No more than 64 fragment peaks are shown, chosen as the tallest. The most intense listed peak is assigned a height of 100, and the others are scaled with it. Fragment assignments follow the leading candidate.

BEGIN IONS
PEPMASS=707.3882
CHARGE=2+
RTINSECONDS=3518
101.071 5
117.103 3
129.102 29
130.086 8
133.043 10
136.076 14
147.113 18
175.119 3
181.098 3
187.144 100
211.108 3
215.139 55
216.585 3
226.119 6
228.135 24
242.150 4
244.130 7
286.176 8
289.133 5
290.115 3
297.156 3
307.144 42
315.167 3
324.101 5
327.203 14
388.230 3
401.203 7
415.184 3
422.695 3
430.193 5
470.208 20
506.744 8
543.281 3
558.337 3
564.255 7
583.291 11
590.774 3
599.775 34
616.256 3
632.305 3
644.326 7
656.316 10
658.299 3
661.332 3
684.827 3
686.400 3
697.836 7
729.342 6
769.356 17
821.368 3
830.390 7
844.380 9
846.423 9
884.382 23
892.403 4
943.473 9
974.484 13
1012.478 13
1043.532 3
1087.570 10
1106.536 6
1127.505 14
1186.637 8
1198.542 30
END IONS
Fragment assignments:
ion	m/z
y(1) +R	175.119
y(4) +AAA	388.230
y(6) +GL	558.337
y(7) +Q	686.400
y(8) +C[Carbamidomethyl]	846.423
y(9) +Q	974.484
y(10) +I	1087.570
y(11) +V	1186.637
b(2) +VQ	228.135
b(3) +V	327.203
b(2)-17	211.108
immonium Q	101.071
immonium C(cam)	133.043
Possible peptides:
1. VQVIQC[Carbamidomethyl]QGLAAAR - 90%
Modifications: carbamidomethylation on C6
Elemental formula: C59H104N20O18S
Theoretical neutral mass: 1412.7558 Da
Precursor mass error: +4.3 ppm
Taxon: Mus musculus
Observed mass: 1412.762 Da
Stretches of unproven order: V1-Q2, G8-L9

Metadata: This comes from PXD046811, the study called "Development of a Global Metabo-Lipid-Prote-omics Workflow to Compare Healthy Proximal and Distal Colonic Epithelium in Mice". Biological source: Mus musculus. The protease used was trypsin. Acquired on Q Exactive HF-X with HCD.